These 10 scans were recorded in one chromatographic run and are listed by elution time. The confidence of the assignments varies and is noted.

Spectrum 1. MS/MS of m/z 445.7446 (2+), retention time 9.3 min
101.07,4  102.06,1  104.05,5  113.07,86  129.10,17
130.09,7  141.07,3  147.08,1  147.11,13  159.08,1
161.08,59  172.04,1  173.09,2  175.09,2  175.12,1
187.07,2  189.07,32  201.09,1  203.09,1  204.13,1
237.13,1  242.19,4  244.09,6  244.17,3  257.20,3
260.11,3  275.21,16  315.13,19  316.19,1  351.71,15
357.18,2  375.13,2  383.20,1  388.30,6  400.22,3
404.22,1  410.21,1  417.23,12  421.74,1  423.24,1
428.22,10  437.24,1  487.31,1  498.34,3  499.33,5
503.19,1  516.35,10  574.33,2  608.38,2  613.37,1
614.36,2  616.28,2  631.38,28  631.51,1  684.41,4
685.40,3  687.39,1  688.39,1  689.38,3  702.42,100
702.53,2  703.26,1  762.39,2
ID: EGGMQIKK - fairly high, 90%
Explained intensity: 20% | Bond coverage: 6 of 7 | Stretches of unproven order: E1-G2
Ion assignments: {"101.07": "Imm-Q", "102.06": "a1", "104.05": "Imm-M", "129.10": "y1-H2O", "130.09": "y1-NH3", "147.11": "y1", "159.08": "a2", "187.07": "b2", "244.09": "b3", "257.20": "y2-H2O", "275.21": "y2", "375.13": "b4", "388.30": "y3", "498.34": "y4-H2O", "499.33": "y4-NH3", "503.19": "b5", "516.35": "y4", "616.28": "b6", "687.39": "y6-NH3"}

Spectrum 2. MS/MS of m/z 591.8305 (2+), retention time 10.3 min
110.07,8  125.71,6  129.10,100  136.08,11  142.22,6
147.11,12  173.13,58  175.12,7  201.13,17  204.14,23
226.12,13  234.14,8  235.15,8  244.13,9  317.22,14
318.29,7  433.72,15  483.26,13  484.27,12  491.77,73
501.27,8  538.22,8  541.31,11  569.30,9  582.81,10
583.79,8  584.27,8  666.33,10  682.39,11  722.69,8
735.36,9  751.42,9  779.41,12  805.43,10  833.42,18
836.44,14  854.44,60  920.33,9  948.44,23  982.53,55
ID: TVKGDIHDIGK - high, 99%
Explained intensity: 72% | Bond coverage: 9 of 10 | Stretches of unproven order: G4-D5
Ion assignments: {"110.07": "Imm-H", "129.10": "y1-H2O", "147.11": "y1", "173.13": "a2", "201.13": "b2", "204.14": "y2", "317.22": "y3", "433.72": "b8^2", "483.26": "b5-H2O", "491.77": "y9^2", "501.27": "b5", "541.31": "y10^2", "569.30": "y5", "682.39": "y6", "751.42": "b7", "779.41": "y7-H2O", "836.44": "y8-H2O", "854.44": "y8", "982.53": "y9"}

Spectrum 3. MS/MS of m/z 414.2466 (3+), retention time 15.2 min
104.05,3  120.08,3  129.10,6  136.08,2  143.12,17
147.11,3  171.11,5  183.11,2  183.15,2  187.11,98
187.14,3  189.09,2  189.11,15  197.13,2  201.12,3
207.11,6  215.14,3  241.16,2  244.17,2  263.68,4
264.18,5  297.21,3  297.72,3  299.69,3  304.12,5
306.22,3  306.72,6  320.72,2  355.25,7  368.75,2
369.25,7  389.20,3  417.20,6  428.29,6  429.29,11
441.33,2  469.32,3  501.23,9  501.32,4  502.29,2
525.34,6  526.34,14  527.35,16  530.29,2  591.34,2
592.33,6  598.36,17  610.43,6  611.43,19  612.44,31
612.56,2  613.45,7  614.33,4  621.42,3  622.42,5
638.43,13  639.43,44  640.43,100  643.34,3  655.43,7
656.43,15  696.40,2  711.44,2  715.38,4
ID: TSDIIIPPEKK - low, 55%
Ion assignments: {"129.10": "y1-H2O", "147.11": "y1", "189.09": "b2", "299.69": "y5^2", "304.12": "b3", "389.20": "a4", "417.20": "b4", "502.29": "a5", "530.29": "b5", "598.36": "y5", "711.44": "y6"}

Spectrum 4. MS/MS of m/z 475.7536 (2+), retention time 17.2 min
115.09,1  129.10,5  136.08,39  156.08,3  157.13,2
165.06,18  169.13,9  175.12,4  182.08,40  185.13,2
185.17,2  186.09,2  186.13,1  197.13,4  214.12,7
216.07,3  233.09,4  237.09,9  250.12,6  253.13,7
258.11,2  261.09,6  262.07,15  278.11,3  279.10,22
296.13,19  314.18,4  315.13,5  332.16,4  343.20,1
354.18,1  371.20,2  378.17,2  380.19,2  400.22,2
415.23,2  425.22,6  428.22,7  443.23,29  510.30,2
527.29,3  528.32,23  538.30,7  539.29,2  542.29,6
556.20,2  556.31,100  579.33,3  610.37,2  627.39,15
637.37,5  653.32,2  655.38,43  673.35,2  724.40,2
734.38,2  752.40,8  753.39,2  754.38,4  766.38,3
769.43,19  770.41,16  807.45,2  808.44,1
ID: KGGAEIVNY - high, 99%
Explained intensity: 70% | Bond coverage: 6 of 8 | Stretches of unproven order: K1-G2, G3-A4
Ion assignments: {"136.08": "Imm-Y", "182.08": "y1", "186.09": "int. GGA", "186.13": "b2", "214.12": "int. VN", "258.11": "int. GAE", "278.11": "y2-H2O", "279.10": "y2-NH3", "296.13": "y2", "314.18": "b4", "315.13": "int. GGAE", "371.20": "int. GAEI", "378.17": "y3-NH3", "415.23": "a5", "425.22": "b5-H2O", "443.23": "b5", "528.32": "a6", "538.30": "b6-H2O", "556.31": "b6", "627.39": "a7", "637.37": "b7-H2O", "655.38": "b7", "752.40": "b8-NH3", "769.43": "b8"}

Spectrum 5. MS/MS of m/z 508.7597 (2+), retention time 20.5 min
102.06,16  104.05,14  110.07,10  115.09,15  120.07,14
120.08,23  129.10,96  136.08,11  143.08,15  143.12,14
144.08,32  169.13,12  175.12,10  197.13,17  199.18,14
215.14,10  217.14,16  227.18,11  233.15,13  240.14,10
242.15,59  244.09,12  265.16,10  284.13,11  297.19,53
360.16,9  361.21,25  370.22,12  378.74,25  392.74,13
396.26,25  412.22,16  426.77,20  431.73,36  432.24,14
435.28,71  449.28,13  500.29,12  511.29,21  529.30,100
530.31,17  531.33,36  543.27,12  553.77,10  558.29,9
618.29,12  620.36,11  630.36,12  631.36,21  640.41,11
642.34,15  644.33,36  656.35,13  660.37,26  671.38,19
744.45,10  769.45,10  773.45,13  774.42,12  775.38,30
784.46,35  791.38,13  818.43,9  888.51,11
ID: AGLMDPAKVD - high, 99%
Explained intensity: 31% | Bond coverage: 4 of 9 | Protein match: Carbon monoxide dehydrogenase (SAMN02745219_00981, A0A1M6DNC7) | Stretches of unproven order: A1-L3, P6-A7, K8-D10
Ion assignments: {"104.05": "Imm-M", "242.15": "b3", "265.16": "y5^2", "284.13": "int. DPA", "297.19": "int. PAK", "360.16": "int. LMD", "361.21": "y3", "396.26": "int. PAKV", "412.22": "int. DPAK", "511.29": "y5-H2O", "529.30": "y5", "644.33": "y6", "775.38": "y7"}

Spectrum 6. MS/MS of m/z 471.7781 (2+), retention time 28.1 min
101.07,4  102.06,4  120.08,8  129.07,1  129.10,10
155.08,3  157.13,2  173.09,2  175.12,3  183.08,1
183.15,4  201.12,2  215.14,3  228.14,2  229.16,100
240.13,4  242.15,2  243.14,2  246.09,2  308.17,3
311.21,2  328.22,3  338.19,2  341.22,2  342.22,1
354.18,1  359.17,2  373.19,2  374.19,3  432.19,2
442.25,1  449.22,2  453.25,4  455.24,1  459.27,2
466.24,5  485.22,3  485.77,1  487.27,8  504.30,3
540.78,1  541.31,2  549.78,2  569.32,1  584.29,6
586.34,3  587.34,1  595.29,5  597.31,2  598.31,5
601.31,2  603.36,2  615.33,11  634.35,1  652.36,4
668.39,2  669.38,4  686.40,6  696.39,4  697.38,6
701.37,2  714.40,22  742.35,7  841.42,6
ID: KNMIQVPL - fairly high, 95%
Explained intensity: 61% | Bond coverage: 5 of 7 | Stretches of unproven order: K1-N2, P7-L8
Ion assignments: {"101.07": "Imm-Q", "228.14": "int. QV", "229.16": "y2", "242.15": "int. IQ", "243.14": "b2", "246.09": "int. NM", "308.17": "b5^2", "328.22": "y3", "341.22": "int. IQV", "359.17": "int. NMI", "373.19": "int. MIQ", "374.19": "b3", "459.27": "a4", "487.27": "b4", "587.34": "a5", "598.31": "b5-NH3", "615.33": "b5", "686.40": "a6", "696.39": "b6-H2O", "697.38": "b6-NH3", "714.40": "b6"}

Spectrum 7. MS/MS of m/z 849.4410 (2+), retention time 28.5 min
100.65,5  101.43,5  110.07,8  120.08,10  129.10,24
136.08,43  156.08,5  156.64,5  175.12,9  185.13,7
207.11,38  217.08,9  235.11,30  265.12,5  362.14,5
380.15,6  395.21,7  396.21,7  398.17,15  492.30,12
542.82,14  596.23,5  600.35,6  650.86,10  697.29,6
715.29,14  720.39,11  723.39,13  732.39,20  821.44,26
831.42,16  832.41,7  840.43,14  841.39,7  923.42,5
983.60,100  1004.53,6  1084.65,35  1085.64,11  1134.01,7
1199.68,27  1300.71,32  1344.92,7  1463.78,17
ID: SFYTDTPEEIKLVR - fairly high, 85%
Explained intensity: 68% | Bond coverage: 6 of 13 | Protein match: Formate--tetrahydrofolate ligase (fhs, A0A1M6DXT7) | Stretches of unproven order: S1-F2, P7-V13
Ion assignments: {"120.08": "Imm-F", "136.08": "Imm-Y", "175.12": "y1", "207.11": "a2", "217.08": "int. TD", "235.11": "b2", "265.12": "int. YT", "398.17": "b3", "492.30": "y8^2", "542.82": "y9^2", "650.86": "y11^2", "697.29": "b6-H2O", "715.29": "b6", "723.39": "y12-H2O^2", "732.39": "y12^2", "983.60": "y8", "1084.65": "y9", "1199.68": "y10", "1300.71": "y11", "1463.78": "y12"}

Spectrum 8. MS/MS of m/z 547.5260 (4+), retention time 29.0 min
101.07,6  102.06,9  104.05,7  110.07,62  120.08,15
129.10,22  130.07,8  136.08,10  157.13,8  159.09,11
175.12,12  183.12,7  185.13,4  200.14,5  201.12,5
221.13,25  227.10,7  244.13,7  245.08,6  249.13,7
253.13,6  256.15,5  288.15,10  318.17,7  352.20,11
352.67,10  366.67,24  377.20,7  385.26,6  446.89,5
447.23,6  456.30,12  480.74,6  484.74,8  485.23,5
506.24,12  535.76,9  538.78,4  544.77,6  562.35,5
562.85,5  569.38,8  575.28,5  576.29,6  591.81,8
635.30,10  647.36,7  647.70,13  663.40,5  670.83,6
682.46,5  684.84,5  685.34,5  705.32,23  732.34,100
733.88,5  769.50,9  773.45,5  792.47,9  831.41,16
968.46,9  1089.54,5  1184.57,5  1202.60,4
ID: QVLHDEPWTLHVPEEMAR - fairly high, 90%
Explained intensity: 55% | Bond coverage: 8 of 17 | Protein match: Galactose-1-phosphate uridylyltransferase (SAMN02745219_00899, A0A1M6DGM1) | Stretches of unproven order: Q1-P7, T9-L10, P13-E14, M16-A17
Ion assignments: {"101.07": "a1", "102.06": "Imm-E", "104.05": "Imm-M", "110.07": "Imm-H", "159.09": "Imm-W", "175.12": "y1", "200.14": "a2", "227.10": "int. EP", "245.08": "int. DE", "288.15": "b5-H2O^2", "352.20": "int. TLH", "352.67": "b6-H2O^2", "366.67": "y6^2", "377.20": "y3", "484.74": "y8^2", "506.24": "y4", "576.29": "b5-NH3", "591.81": "y10^2", "684.84": "y11^2", "685.34": "y11^2+i", "705.32": "b6-NH3", "732.34": "y6", "831.41": "y7", "968.46": "y8"}

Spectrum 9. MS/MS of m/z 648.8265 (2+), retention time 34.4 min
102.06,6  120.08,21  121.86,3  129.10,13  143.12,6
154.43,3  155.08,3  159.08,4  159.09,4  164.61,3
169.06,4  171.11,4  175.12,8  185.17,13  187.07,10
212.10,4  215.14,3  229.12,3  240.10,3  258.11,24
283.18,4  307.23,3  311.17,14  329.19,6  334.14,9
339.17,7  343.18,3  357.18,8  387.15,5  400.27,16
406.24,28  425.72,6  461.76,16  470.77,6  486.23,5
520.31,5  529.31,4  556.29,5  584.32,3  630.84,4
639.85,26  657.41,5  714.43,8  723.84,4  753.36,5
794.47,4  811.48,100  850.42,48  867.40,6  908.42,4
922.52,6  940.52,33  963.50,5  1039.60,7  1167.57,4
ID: EGFLPGYNFPR - high, 99%
Explained intensity: 23% | Bond coverage: 6 of 10 | Protein match: DEAD/DEAH box helicase (GFC01_00860, A0A6N7INE7) | Stretches of unproven order: G6-P10
Ion assignments: {"102.06": "a1", "120.08": "Imm-F", "159.08": "a2", "169.06": "b2-H2O", "175.12": "y1", "187.07": "b2", "334.14": "b3", "425.72": "y7^2", "753.36": "y6", "850.42": "y7", "963.50": "y8", "1167.57": "y10"}

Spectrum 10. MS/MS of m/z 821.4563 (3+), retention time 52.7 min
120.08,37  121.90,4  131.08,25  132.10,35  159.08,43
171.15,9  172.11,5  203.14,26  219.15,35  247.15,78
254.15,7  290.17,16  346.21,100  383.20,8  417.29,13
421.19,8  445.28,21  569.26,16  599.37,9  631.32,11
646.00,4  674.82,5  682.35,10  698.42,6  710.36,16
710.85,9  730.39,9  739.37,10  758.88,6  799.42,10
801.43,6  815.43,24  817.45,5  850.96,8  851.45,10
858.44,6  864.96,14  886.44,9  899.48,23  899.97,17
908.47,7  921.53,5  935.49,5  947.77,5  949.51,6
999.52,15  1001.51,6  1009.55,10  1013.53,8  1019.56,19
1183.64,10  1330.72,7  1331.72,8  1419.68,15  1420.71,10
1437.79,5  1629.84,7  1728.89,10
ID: FVVVPGVEGELGFLPDHAPLVSAL - high, 99%
Explained intensity: 64% | Bond coverage: 12 of 23 | Stretches of unproven order: F1-V2, P5-V7, E8-E10, L11-G12, P15-A18, P19-V21
Ion assignments: {"120.08": "Imm-F", "131.08": "int. SA-CO", "132.10": "y1", "159.08": "int. SA", "203.14": "y2", "219.15": "a2", "247.15": "b2", "254.15": "int. VPG", "290.17": "y3", "346.21": "b3", "383.20": "int. PGVE", "417.29": "a4", "421.19": "int. PDHA", "445.28": "b4", "569.26": "int. PGVEGE", "599.37": "y6", "631.32": "int. PDHAPL", "698.42": "b7", "1009.55": "y20^2", "1013.53": "b10", "1019.56": "y10", "1183.64": "b12", "1330.72": "b13", "1331.72": "b13+i"}

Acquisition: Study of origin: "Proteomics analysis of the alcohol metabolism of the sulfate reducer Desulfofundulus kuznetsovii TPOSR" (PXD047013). Source species: Desulfofundulus sp. TPOSR. The sample: strain: TPOSR (DSM 110707); genome: GCF_011393055.1; material: cells; treatment: methanol (20 mM) as electron donor; time: mid-exponential phase. The sample was digested using trypsin. Which instrument and fragmentation? Orbitrap Exploris 480 and HCD.